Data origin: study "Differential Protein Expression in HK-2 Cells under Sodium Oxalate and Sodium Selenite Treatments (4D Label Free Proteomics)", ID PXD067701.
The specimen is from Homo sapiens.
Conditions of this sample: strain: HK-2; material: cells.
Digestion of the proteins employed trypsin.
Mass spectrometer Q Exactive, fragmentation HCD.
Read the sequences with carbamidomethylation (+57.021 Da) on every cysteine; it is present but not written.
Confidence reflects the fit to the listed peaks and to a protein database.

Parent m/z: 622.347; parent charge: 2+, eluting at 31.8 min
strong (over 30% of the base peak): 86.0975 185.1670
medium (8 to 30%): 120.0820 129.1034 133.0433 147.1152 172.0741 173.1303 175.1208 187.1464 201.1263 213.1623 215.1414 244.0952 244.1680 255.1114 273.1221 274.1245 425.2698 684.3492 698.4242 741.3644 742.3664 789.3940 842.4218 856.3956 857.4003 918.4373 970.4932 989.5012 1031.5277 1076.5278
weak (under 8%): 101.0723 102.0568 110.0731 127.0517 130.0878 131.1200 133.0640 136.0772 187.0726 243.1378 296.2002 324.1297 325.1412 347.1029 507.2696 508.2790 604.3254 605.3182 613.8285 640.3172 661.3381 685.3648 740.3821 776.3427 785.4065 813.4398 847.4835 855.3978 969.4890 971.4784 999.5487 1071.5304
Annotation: 86.0975 imm L/I, 185.1670 a2, 213.1623 b2, 1031.5277 y9, 918.4373 y8, 129.1034 y1-H2O, 147.1152 y1, 244.1680 y2, 789.3940 y7, 661.3381 y6, 613.8285 p-NH3(2+), 101.0723 imm Q, 130.0878 y1-NH3, 102.0568 imm E
Candidates:
1. VIIEQSWGSPK, high, 99%
Theoretical neutral mass: 1242.6608 Da | Cleavages seen: 6 of 10 | Protein match: 60 kDa heat shock protein, mitochondrial (HSPD1, P10809) | Taxon: Homo sapiens | Measured neutral mass: 1242.679 Da